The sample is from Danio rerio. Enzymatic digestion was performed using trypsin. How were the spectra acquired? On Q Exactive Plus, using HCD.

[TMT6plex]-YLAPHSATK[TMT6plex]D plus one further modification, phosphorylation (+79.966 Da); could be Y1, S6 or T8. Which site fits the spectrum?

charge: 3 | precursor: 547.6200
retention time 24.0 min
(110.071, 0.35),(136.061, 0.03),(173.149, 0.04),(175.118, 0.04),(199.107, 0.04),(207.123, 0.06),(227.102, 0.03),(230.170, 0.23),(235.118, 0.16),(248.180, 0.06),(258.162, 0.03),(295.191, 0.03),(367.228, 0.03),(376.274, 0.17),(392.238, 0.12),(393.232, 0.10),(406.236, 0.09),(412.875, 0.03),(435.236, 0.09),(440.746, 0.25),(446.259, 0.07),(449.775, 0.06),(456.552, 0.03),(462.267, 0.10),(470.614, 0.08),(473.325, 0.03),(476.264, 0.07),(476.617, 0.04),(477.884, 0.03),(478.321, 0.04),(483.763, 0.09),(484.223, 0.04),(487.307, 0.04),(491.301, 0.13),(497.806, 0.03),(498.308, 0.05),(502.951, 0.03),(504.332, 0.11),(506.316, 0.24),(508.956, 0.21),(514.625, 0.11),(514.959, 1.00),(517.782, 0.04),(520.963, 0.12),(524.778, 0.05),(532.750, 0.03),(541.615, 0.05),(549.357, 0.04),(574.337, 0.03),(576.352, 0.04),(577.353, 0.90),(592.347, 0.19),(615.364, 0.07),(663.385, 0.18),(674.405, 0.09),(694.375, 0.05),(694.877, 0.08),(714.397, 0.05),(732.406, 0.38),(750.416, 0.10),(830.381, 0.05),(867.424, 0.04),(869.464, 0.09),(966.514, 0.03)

Site: S6. Peptide: [TMT6plex]-YLAPHS[Phospho]ATK[TMT6plex]D. Fits S6, not T8: y3 at 592.347 and y4 at 663.385. Compatible with b1 at 393.232, b2 at 506.316 and b3 at 577.353: S6. Not compatible: Y1.

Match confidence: 0.99
Peak labels:
mz,ion
491.301,y2
592.347,y3
663.385,y4
830.381,y5
484.223,y6(2+)
532.750,y7(2+)
393.232,b1
506.316,b2
577.353,b3
674.405,b4
406.236,b5(2+)
574.337,y3-H2O
732.406,y5-H3PO4
869.464,y6-H3PO4
435.236,y6-H3PO4(2+)
966.514,y7-H3PO4
483.763,y7-H3PO4(2+)
440.746,b6-H3PO4(2+)
476.264,b7-H3PO4(2+)
478.321,a2
549.357,a3
514.959,parent-H3PO4(3+)
541.615,parent-H2O(3+)
207.123,PH-CO internal
235.118,PH internal
110.071,H immonium
230.170,whole tag